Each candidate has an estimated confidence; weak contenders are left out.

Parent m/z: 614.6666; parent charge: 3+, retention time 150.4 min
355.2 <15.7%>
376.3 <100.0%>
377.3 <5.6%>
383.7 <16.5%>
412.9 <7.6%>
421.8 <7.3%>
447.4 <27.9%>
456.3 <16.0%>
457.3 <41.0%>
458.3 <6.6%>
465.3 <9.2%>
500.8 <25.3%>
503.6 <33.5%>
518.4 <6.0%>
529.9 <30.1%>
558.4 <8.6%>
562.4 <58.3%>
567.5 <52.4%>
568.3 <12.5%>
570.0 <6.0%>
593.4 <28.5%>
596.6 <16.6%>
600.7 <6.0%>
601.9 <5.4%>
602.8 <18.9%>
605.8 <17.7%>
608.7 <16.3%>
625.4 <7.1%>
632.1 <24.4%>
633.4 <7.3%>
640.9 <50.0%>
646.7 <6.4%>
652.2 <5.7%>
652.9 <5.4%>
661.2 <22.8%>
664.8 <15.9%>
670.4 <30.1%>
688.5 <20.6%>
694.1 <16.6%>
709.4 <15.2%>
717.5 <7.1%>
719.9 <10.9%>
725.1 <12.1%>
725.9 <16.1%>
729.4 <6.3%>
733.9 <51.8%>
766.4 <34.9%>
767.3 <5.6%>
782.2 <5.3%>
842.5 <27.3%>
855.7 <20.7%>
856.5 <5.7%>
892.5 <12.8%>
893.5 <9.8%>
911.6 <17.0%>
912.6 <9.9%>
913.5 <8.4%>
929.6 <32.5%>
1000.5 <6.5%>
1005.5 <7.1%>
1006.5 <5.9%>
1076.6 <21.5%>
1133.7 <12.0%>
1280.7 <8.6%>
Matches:
#1 (+229.16)-IDPSSLSFGM(+15.99)WK(+229.16) (prob. 99%)
Mods: a TMT 6/10/11-plex tag on the N-terminus, oxidation on M10 and a TMT 6/10/11-plex tag on K12
Calculated monoisotopic mass: 1840.9799 Da
Mass error: -1.0 ppm
Backbone bonds with an ion: 7 of 11
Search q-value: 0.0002
Source protein: Scavenger receptor class B member 1 (Scarb1, Q61009)
Residues whose order the peaks leave open: I1-S5
Peak annotations:
y3++ 355.2
y1 376.3
y1 iso1 377.3
y4++ 383.7
b6-H2O++ 412.9
b6++ 421.8
b7-H2O++ 456.3
y5++ 457.3
b7++ 465.3
y6++ 500.8
b8-H2O++ 529.9
b9-H2O++ 558.4
y2 562.4
b9++ 567.5
prec-H2O+++ 608.7
b10-H2O++ 632.1
b10++ 640.9
y3 709.4
b11-H2O++ 725.1
b5 729.4
b11++ 733.9
y4 766.4
y4 iso1 767.3
b6 842.5
y5 913.5
b7 929.6
y6 1000.5
b8 1076.6
b9 1133.7
b10 1280.7

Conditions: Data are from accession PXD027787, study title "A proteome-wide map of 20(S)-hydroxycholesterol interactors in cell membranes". The analysed material came from Mus musculus. The sample: strain: NIH3T3; material: cell lysate; extract: biotinylated 20(S)-hydroxycholesterol probe pulldown; method: TMT6plex labelling, real-time search. Proteins were digested with trypsin. For these spectra the fragmentation method was CID. Low-resolution MS/MS; allow 0.5 m/z on fragment masses.